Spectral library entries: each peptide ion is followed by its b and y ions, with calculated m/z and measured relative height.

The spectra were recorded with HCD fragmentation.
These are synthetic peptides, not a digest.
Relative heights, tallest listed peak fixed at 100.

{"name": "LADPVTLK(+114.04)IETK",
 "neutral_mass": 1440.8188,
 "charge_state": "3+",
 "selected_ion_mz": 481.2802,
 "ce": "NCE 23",
 "peakList": {"147.113": [5, "y1"], "185.128": [32, "b2"], "248.160": [17, "y2"], "300.155": [18, "b3"], "366.716": [9, "y5++"], "377.203": [9, "y3"], "397.208": [5, "b4"], "423.258": [12, "y6++"], "473.782": [15, "y7++"], "476.777": [5, "b8++"], "490.287": [27, "y4"], "496.277": [13, "b5"], "523.316": [3, "y8++"], "571.843": [83, "y9++"], "597.324": [14, "b6"], "597.840": [3, "b10++"], "629.356": [100, "y10++"], "664.875": [50, "y11++"], "710.408": [6, "b7"], "732.425": [24, "y5"], "845.509": [12, "y6"], "946.557": [18, "y7"], "952.546": [2, "b8"], "1045.625": [2, "y8"]}}

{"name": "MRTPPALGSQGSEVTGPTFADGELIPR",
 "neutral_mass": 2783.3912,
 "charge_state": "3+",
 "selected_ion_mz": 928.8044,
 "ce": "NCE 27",
 "peakList": {"175.119": [7, "y1"], "272.172": [100, "y2"], "288.149": [13, "b2"], "384.215": [2, "b7++"], "385.256": [20, "y3"], "389.197": [20, "b3"], "412.726": [3, "b8++"], "498.340": [14, "y4"], "509.272": [1, "y9++"], "520.271": [5, "b10++"], "548.782": [18, "b11++"], "559.796": [2, "y10++"], "583.302": [14, "b5"], "592.298": [12, "b12++"], "608.322": [65, "y11++"], "627.382": [4, "y5"], "636.833": [23, "y12++"], "654.339": [24, "b6"], "656.819": [49, "b13++"], "684.404": [42, "y6"], "687.357": [20, "y13++"], "706.354": [38, "b14++"], "736.891": [5, "y14++"], "756.877": [38, "b15++"], "767.423": [38, "b7"], "785.388": [28, "b16++"], "799.431": [40, "y7"], "801.412": [4, "y15++"], "824.445": [15, "b8"], "833.914": [5, "b17++"], "870.468": [65, "y8"], "873.439": [3, "y17++"], "884.438": [8, "b18++"], "911.477": [14, "b9"], "957.973": [6, "b19++"], "993.491": [6, "b20++"], "1009.495": [3, "y20++"], "1017.536": [35, "y9"], "1039.535": [15, "b10"], "1051.005": [2, "b21++"], "1066.037": [2, "y21++"], "1079.515": [2, "b22++"], "1096.557": [9, "b11"], "1118.584": [12, "y10"], "1144.037": [7, "b23++"], "1183.589": [9, "b12"], "1198.608": [7, "y24++"], "1200.579": [5, "b24++"], "1215.637": [78, "y11"], "1249.132": [3, "y25++"], "1257.121": [4, "b25++"], "1272.658": [79, "y12"], "1312.631": [28, "b13"], "1373.706": [71, "y13"], "1411.700": [28, "b14"], "1472.774": [11, "y14"], "1512.748": [20, "b15"], "1569.769": [20, "b16"], "1601.817": [4, "y15"], "1745.870": [2, "y17"]}}

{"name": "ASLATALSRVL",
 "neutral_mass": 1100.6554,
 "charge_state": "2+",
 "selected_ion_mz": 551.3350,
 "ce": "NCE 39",
 "peakList": {"132.102": [3, "y1"], "159.076": [18, "b2"], "231.170": [5, "y2"], "272.160": [33, "b3"], "343.198": [8, "b4"], "387.271": [11, "y3"], "444.245": [3, "b5"], "474.303": [46, "y4"], "515.282": [1, "b6"], "587.388": [58, "y5"], "628.366": [4, "b7"], "658.425": [66, "y6"], "759.472": [100, "y7"], "830.509": [68, "y8"], "871.500": [4, "b9"], "943.594": [9, "y9"], "1030.625": [2, "y10"]}}

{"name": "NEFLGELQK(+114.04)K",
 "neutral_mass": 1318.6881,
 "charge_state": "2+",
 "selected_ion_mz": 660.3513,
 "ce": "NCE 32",
 "peakList": {"147.113": [8, "y1"], "244.093": [59, "b2"], "389.251": [27, "y2"], "391.161": [58, "b3"], "465.274": [1, "y7++"], "504.245": [2, "b4"], "517.309": [10, "y3"], "538.809": [2, "y8++"], "630.393": [22, "y4"], "759.436": [15, "y5"], "816.457": [100, "y6"], "929.541": [49, "y7"], "1076.610": [28, "y8"]}}

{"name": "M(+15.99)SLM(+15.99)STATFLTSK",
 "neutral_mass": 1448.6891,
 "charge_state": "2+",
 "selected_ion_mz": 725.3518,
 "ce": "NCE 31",
 "peakList": {"147.113": [24, "y1"], "234.145": [36, "y2"], "235.075": [93, "b2"], "335.193": [62, "y3"], "348.159": [92, "b3"], "348.700": [1, "y6++"], "448.277": [34, "y4"], "495.194": [17, "b4"], "551.776": [8, "y10++"], "595.345": [25, "y5"], "608.318": [9, "y11++"], "696.393": [33, "y6"], "767.430": [40, "y7"], "868.477": [36, "y8"], "955.509": [100, "y9"], "1102.545": [55, "y10"], "1215.629": [17, "y11"], "1302.661": [6, "y12"]}}

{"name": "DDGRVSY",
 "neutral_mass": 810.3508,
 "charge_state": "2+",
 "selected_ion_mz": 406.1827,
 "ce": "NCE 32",
 "peakList": {"182.081": [59, "y1"], "222.596": [2, "b4++"], "231.061": [12, "b2"], "269.113": [20, "y2"], "368.182": [1, "y3"], "444.184": [31, "b4"], "524.283": [4, "y4"], "543.252": [9, "b5"], "581.304": [100, "y5"], "630.284": [15, "b6"], "696.331": [22, "y6"]}}

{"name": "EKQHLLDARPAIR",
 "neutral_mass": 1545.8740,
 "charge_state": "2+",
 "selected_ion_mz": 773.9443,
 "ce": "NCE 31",
 "peakList": {"175.119": [37, "y1"], "258.145": [4, "b2"], "288.203": [2, "y2"], "342.219": [3, "y6++"], "386.203": [10, "b3"], "456.293": [30, "y4"], "523.262": [10, "b4"], "581.346": [17, "y10++"], "612.394": [2, "y5"], "636.346": [12, "b5"], "645.375": [14, "y11++"], "683.431": [100, "y6"], "686.888": [3, "b12++"], "709.423": [33, "y12++"], "749.430": [8, "b6"], "798.458": [7, "y7"], "864.457": [63, "b7"], "911.542": [9, "y8"], "1024.626": [5, "y9"], "1091.596": [13, "b9"], "1161.685": [3, "y10"], "1372.770": [11, "b12"]}}

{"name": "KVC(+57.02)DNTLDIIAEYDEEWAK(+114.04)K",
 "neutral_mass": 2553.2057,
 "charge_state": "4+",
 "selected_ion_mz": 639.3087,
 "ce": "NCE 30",
 "peakList": {"147.113": [30, "y1"], "228.171": [6, "b2"], "323.687": [3, "y4++"], "359.663": [21, "b6++"], "388.201": [4, "b3"], "389.251": [26, "y2"], "460.288": [37, "y3"], "473.719": [8, "b8++"], "503.228": [10, "b4"], "530.261": [5, "b9++"], "591.775": [27, "y8++"], "617.271": [14, "b5"], "622.321": [4, "b11++"], "646.367": [49, "y4"], "656.296": [17, "y9++"], "691.815": [56, "y10++"], "718.319": [100, "b6"], "748.357": [43, "y11++"], "775.410": [27, "y5"], "804.899": [7, "y12++"], "831.403": [21, "b7"], "862.412": [25, "y13++"], "904.452": [24, "y6"], "946.430": [87, "b8"], "1019.479": [41, "y7"], "1059.514": [37, "b9"], "1182.543": [36, "y8"], "1311.585": [16, "y9"], "1382.622": [21, "y10"]}}

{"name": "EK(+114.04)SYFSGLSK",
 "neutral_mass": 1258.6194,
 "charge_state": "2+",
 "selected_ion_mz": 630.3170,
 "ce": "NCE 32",
 "peakList": {"147.113": [10, "y1"], "234.145": [36, "y2"], "347.229": [7, "y3"], "372.188": [10, "b2"], "404.250": [19, "y4"], "459.220": [4, "b3"], "491.282": [41, "y5"], "565.796": [5, "y9++"], "638.351": [43, "y6"], "801.414": [32, "y7"], "888.446": [100, "y8"], "913.405": [1, "b7"], "1026.489": [1, "b8"]}}

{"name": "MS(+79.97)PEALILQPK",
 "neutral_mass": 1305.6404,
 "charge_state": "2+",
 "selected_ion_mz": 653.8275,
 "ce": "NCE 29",
 "peakList": {"147.113": [4, "y1"], "244.166": [100, "y2"], "299.046": [38, "b2"], "372.224": [27, "y3"], "485.308": [43, "y4"], "504.808": [82, "y9++"], "525.141": [6, "b4"], "596.179": [4, "b5"], "598.392": [71, "y5"], "709.263": [3, "b6"], "711.476": [63, "y6"], "782.513": [65, "y7"], "822.347": [1, "b7"], "911.556": [40, "y8"], "1008.609": [49, "y9"], "1175.607": [3, "y10"]}}

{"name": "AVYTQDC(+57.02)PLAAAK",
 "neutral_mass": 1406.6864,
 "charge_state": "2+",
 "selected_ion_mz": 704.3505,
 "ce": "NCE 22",
 "peakList": {"147.113": [7, "y1"], "171.113": [18, "b2"], "218.150": [18, "y2"], "289.187": [19, "y3"], "334.176": [20, "b3"], "360.224": [10, "y4"], "435.224": [15, "b4"], "487.242": [11, "y9++"], "537.766": [23, "y10++"], "563.282": [7, "b5"], "570.361": [15, "y6"], "619.298": [100, "y11++"], "668.832": [3, "y12++"], "678.309": [6, "b6"], "730.392": [16, "y7"], "838.340": [3, "b7"], "845.419": [34, "y8"], "973.477": [24, "y9"], "1048.477": [2, "b9"], "1074.525": [29, "y10"], "1119.514": [5, "b10"], "1190.551": [5, "b11"], "1237.588": [14, "y11"], "1261.588": [2, "b12"]}}